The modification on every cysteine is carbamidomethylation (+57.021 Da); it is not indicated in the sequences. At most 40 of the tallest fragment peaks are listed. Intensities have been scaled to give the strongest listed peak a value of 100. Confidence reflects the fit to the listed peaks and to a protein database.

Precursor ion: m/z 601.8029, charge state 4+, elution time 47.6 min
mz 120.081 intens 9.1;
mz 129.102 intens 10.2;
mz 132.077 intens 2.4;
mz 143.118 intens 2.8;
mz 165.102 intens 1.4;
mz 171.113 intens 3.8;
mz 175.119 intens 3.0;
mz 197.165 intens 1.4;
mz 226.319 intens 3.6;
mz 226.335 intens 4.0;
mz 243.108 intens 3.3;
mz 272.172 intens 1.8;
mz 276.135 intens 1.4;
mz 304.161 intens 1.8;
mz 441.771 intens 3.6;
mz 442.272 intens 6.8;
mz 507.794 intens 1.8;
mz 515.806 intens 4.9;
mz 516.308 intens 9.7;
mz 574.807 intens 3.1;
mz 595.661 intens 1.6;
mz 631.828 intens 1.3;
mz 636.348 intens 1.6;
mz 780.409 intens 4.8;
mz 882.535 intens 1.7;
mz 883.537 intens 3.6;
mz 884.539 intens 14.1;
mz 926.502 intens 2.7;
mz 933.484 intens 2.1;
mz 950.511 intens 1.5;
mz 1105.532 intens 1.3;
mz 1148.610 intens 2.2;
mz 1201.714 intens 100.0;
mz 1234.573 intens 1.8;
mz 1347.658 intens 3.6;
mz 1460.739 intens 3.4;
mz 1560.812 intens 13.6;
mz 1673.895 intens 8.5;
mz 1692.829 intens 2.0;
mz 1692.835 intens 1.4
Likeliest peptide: LNQLENPPQREEDHAPEFIK, possible, 60%
Measured neutral mass: 2403.182 Da
Peak annotations: y14 (1692.835), y1-H2O (129.102), F immonium (120.081)

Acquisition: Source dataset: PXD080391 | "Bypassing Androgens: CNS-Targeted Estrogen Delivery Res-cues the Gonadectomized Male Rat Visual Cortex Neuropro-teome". Origin (species): Rattus norvegicus. Sample conditions: strain: Brown Norway; material: visual cortex; treatment: orchiectomy. Protease used: trypsin. Recorded on Orbitrap Exploris 480.